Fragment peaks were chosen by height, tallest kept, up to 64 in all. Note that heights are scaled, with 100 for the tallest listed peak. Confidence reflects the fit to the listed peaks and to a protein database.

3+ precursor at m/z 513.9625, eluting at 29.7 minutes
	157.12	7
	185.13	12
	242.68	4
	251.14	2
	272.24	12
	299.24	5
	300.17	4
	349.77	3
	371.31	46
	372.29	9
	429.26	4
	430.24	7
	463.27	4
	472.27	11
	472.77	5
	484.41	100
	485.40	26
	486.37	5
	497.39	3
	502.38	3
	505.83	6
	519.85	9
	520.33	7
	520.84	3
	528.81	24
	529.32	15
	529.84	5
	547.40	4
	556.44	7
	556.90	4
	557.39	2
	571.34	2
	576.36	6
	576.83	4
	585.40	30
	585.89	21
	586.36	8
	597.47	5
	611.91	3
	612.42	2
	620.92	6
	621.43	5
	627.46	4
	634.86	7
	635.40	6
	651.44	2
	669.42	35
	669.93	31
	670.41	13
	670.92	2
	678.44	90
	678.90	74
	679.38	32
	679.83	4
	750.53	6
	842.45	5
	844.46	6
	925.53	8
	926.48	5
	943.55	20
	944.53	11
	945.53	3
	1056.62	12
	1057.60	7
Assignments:
| m/z | ion |
|---|---|
| 484.41 | y4 |
| 678.44 | y12 2+ |
| 371.31 | y3 |
| 669.42 | y12-H2O 2+ |
| 585.40 | b11 2+ |
| 485.40 | y4 iso1 |
| 528.81 | b10 2+ |
| 943.55 | b9 |
| 185.13 | b2 |
| 1056.62 | b10 |
| 272.24 | y2 |
| 472.27 | b9 2+ |
| 944.53 | b9 iso1 |
| 372.29 | y3 iso1 |
| 519.85 | b10-H2O 2+ |
| 925.53 | b9-H2O |
| 556.44 | y10 2+ |
| 634.86 | b12 2+ |
| 1057.60 | b10 iso1 |
| 620.92 | y11 2+ |
| 597.47 | y5 |
| 842.45 | b8 |
| 926.48 | b9-H2O iso1 |
| 429.26 | b4 |
| 242.68 | y4 2+ |
| 349.77 | y6 2+ |
Best match: AIDEGKLDTILVPR 99%
Modifications: none
Monoisotopic mass: 1538.8668 Da
Bond coverage: 8 of 13
Protein: formate--tetrahydrofolate ligase (Blon_0181, B7GT87)
Residues: 133-146
Residues whose order the peaks leave open: A1-I2, G5-D8, P13-R14

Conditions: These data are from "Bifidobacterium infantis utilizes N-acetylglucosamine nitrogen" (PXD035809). The study's record names Bifidobacterium longum subsp. infantis and Bifidobacterium longum subsp. infantis ATCC 15697 = JCM 1222 = DSM 20088. The sample: strain: ATCC 15697 (UMA 272); material: cells; medium: modified MRS with L-cysteine 0.03% only; time: mid-exponential phase. Protease for the digest: trypsin. The instrument used was Orbitrap Fusion. Fragments were measured at unit resolution, so match them within 0.5 m/z.